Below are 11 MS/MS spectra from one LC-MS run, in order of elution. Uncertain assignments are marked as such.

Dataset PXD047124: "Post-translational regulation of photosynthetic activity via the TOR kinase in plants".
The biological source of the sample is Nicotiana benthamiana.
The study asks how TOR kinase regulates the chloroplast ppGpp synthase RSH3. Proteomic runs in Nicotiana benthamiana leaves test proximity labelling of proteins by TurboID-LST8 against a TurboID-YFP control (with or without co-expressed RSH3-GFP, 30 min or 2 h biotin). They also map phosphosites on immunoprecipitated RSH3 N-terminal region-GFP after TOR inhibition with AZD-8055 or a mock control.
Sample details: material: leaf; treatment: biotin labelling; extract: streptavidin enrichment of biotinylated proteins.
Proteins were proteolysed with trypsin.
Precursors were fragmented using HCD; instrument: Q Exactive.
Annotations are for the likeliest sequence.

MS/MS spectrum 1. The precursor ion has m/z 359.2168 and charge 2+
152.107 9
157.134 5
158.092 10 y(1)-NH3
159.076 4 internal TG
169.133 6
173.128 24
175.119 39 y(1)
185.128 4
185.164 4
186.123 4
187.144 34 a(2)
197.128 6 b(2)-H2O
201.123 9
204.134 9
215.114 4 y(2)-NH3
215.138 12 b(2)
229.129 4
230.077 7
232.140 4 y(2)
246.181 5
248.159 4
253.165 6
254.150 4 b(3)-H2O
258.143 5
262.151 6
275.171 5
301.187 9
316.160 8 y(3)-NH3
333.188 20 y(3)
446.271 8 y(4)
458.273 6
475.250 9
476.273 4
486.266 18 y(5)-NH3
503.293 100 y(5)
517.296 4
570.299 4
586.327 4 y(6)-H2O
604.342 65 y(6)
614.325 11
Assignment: LTGITGR - 90%
Chemical formula: C30H56N10O10; Backbone bonds with an ion: 6 of 6; Order taken from the database: none

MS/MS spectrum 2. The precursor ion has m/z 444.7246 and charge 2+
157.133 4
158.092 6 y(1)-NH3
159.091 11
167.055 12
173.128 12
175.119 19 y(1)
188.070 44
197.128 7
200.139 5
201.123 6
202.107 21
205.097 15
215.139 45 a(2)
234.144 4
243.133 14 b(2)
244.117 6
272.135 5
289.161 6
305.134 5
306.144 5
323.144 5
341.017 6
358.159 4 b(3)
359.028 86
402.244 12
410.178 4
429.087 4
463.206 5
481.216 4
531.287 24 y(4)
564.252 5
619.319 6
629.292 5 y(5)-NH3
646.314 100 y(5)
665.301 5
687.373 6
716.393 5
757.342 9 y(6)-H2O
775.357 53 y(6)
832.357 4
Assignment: IEDDQLR - 65%

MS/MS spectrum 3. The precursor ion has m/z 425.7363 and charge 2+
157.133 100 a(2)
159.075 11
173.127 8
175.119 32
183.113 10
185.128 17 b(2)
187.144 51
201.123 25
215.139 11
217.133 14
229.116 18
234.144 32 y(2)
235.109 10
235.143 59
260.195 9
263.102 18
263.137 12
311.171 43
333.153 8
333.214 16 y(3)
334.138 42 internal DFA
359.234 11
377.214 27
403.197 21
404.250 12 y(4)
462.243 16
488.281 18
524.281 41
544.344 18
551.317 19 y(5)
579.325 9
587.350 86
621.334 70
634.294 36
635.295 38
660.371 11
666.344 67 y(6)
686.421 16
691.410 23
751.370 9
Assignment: AIDFAVSK - 90%
Chemical formula: C39H63N9O12; Backbone bonds with an ion: 5 of 7; Order taken from the database: A1-I2, S7-K8

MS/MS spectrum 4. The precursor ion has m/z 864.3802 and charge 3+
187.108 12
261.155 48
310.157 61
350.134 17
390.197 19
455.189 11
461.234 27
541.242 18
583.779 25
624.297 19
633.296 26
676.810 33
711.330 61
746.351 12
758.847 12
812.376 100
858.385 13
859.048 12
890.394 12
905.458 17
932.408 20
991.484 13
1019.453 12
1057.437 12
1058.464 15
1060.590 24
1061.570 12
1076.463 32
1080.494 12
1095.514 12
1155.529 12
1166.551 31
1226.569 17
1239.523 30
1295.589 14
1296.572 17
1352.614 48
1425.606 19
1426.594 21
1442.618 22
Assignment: not identified

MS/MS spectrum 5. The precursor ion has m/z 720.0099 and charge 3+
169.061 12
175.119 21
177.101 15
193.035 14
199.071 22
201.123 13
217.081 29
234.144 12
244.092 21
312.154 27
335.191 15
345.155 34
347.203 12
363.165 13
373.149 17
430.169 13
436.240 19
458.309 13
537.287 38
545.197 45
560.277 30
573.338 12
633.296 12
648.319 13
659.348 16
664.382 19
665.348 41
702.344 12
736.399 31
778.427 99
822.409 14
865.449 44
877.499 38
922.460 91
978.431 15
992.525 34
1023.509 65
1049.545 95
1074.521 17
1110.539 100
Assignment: unassigned

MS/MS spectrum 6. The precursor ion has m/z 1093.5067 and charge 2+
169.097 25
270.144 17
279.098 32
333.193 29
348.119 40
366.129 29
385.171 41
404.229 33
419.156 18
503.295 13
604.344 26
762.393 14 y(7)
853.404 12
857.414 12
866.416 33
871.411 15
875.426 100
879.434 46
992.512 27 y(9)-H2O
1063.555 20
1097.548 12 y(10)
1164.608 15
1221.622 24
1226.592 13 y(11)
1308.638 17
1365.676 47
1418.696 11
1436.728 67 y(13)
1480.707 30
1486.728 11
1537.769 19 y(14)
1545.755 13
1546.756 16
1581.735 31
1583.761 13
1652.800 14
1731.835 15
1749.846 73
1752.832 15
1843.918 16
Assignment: TAEEAM(+15.99)TPIESTFSLDVNSK - 80%

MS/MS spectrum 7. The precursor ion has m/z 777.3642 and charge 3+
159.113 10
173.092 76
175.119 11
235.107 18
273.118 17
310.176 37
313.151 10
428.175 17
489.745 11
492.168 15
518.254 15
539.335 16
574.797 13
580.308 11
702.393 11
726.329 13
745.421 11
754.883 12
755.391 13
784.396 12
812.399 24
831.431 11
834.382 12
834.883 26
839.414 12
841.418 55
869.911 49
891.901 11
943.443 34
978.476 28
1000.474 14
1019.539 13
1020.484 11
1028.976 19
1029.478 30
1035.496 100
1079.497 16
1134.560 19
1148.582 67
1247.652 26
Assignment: no confident match

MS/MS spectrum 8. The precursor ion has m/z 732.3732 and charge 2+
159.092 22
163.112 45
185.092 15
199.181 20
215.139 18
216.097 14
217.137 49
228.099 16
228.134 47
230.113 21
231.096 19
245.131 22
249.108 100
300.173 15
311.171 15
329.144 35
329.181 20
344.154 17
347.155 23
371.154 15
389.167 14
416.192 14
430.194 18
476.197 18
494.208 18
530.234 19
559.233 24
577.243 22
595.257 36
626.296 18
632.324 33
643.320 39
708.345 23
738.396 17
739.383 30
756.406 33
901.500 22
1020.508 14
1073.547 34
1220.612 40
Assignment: no peptide assigned

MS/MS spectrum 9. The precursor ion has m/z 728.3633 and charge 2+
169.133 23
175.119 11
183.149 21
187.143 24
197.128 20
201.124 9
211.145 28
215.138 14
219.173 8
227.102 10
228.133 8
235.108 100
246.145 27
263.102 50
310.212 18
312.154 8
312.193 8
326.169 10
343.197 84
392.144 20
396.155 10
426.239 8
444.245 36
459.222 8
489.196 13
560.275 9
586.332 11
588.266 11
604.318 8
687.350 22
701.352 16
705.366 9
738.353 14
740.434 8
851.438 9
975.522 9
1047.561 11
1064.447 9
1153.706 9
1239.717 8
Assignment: no confident match

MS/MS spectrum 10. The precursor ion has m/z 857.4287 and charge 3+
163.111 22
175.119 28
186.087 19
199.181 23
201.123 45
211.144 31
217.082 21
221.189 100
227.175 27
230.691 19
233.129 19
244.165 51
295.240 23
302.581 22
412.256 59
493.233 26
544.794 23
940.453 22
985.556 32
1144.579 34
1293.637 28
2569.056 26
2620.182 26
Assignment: unknown

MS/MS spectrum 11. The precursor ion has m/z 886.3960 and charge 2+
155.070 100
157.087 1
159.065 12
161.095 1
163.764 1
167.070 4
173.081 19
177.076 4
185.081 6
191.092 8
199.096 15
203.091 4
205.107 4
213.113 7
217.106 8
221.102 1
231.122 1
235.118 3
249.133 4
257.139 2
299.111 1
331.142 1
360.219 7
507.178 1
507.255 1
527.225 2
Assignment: no peptide assigned